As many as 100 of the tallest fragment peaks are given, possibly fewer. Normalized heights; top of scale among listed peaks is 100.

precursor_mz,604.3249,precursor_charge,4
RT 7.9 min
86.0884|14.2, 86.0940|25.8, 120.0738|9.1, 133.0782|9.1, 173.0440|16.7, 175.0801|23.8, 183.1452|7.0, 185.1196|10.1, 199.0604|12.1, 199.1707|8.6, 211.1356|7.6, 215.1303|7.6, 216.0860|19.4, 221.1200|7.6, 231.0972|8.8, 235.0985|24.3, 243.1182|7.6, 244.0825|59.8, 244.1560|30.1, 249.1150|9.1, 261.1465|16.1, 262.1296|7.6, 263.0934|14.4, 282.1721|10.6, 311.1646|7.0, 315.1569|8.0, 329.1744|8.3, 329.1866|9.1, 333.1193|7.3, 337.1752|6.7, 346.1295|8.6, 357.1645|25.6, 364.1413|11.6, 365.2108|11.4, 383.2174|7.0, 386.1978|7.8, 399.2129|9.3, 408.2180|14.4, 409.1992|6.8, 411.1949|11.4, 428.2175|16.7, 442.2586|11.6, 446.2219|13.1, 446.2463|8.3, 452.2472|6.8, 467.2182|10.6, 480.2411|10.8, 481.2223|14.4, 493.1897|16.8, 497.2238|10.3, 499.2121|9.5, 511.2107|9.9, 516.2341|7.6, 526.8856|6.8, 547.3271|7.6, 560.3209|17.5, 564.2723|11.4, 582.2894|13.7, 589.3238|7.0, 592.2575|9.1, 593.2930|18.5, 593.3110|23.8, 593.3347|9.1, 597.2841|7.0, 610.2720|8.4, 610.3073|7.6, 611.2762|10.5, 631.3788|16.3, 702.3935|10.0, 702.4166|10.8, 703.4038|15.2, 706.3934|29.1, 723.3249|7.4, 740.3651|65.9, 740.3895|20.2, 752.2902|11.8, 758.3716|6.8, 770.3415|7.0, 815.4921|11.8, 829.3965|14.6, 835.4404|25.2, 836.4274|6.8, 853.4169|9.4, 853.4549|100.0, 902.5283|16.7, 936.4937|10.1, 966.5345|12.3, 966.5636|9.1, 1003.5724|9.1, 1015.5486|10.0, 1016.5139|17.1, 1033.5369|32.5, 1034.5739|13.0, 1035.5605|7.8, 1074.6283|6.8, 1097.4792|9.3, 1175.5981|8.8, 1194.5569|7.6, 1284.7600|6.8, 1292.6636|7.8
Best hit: SSGQGVIEALSTPLATSLAASNLVK 90%
Formula: C104H180N28O37; Error: -14.9 ppm; Bond coverage: 10 of 24; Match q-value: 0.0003; Measured neutral mass: 2413.270 Da
Assignments:
m/z 86.0940: L/I immonium
m/z 499.2121: b6-NH3
m/z 516.2341: b6
m/z 631.3788: y6
m/z 702.4166: y7
m/z 740.3651: b8-H2O
m/z 758.3716: b8
m/z 815.4921: y8
m/z 829.3965: b9
m/z 902.5283: y9
m/z 1003.5724: y10
m/z 1074.6283: y11
m/z 1284.7600: y13

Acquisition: Sample details: organism: Helicobacter pylori. The protease used was trypsin.